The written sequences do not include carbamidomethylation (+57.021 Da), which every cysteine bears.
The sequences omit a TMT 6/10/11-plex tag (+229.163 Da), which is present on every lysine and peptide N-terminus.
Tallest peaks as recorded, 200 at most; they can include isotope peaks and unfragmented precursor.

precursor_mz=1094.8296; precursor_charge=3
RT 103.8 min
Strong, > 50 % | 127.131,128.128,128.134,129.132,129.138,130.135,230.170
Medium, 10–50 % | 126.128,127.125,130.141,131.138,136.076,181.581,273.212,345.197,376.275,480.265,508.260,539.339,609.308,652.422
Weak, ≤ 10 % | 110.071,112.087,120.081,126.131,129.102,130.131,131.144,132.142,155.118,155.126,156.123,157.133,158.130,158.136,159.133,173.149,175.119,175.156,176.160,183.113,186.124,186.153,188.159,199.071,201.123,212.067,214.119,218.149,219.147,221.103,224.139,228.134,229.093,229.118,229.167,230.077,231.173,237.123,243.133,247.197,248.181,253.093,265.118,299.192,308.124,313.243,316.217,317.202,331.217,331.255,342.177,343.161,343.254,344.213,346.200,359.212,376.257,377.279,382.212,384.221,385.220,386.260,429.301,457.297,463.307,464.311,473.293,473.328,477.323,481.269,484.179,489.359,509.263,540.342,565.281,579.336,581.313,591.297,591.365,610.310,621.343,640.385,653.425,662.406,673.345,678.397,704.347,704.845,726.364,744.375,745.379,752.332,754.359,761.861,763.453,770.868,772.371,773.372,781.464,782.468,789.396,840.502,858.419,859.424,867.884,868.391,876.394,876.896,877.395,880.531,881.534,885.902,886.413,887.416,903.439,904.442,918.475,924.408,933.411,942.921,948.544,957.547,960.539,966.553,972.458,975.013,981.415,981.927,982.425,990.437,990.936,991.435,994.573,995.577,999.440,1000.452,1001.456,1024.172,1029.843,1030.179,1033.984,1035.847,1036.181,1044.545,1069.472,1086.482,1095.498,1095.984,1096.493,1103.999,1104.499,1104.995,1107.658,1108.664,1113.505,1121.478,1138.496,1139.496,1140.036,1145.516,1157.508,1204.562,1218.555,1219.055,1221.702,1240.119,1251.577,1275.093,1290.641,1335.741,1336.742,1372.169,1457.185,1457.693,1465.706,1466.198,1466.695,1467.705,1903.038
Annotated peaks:
* 376.275 = y1+ +K
* 539.339 = y2+ +Y
* 652.422 = y3+ +I
* 781.464 = y4+ +E
* 880.531 = y5+ +V
* 994.573 = y6+ +N
* 1107.658 = y7+ +I
* 1221.702 = y8+ +N
* 1335.741 = y9+ +N
* 918.475 = y13++
* 975.013 = y14++ +I
* 345.197 = b1+ +D
* 508.260 = b2+ +Y
* 609.308 = b3+ +T
* 772.371 = b4+ +Y
* 886.413 = b5+ +N
* 1000.452 = b6+ +N
* 763.453 = y4-H2O+
* 591.297 = b3-H2O+
* 754.359 = b4-H2O+
* 1069.472 = b7-H3PO4+
* 317.202 = a1+
* 480.265 = a2+
* 581.313 = a3+
* 744.375 = a4+
* 858.419 = a5+
* 972.458 = a6+
* 342.177 = int. NNI
* 343.161 = int. NVE
* 385.220 = int. IRD
* 112.087 = imm(R-NH3)
* 136.076 = imm(Y)
* 230.170 = tag ion
* 126.128 = reporter
* 126.131 = reporter
* 127.125 = reporter
* 127.131 = reporter
* 128.128 = reporter
* 128.134 = reporter
* 129.132 = reporter
* 129.138 = reporter
* 130.131 = reporter
* 130.135 = reporter
* 130.141 = reporter
* 131.138 = reporter
* 131.144 = reporter
* 132.142 = reporter iso1
* 231.173 = tag ion iso1
* 346.200 = b1+ iso1
* 377.279 = y1+ iso1
* 481.269 = a2+ iso1
* 509.263 = b2+ iso1
* 540.342 = y2+ iso1
* 610.310 = b3+ iso1
* 653.425 = y3+ iso1
* 745.379 = a4+ iso1
* 773.372 = b4+ iso1
* 782.468 = y4+ iso1
* 859.424 = a5+ iso1
* 881.534 = y5+ iso1
* 887.416 = b5+ iso1
* 995.577 = y6+ iso1
* 1001.456 = b6+ iso1
* 1108.664 = y7+ iso1
Hits:
1. DYTYNNS[+79.9663]S[+79.9663]IRDNDNNINVEIYK [confident]
Modifications: phosphorylation on S7 and phosphorylation on S8 | Bonds covered: 17 of 21 | Protein match: Uncharacterized protein PF13_0277 (PF13_0277, Q8IDG7) | Protein positions: 1748-1769 | Species: Plasmodium falciparum | Observed mass: 3281.467 Da | Order not shown by the fragments: R10-D13

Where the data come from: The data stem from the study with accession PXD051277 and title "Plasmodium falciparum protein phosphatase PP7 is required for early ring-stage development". The sample material stems from Plasmodium falciparum 3D7. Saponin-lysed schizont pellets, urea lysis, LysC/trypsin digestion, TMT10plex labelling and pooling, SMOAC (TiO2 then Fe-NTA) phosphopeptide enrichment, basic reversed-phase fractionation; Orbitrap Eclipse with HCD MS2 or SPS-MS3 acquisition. Recorded for this sample: strain: 3D7 DiCre PP7-HA:loxP; material: schizonts (saponin-lysed parasite pellet); medium: RPMI 1640 with Albumax II in human erythrocytes; extract: SMOAC phosphopeptide enrichment, basic reversed-phase fractionation; tmt channels: vehicle (DMSO) vs rapamycin-induced PP7 disruption, 5 each; fraction: fraction 4. Cleavage enzyme: trypsin. Measured on Orbitrap Eclipse (HCD).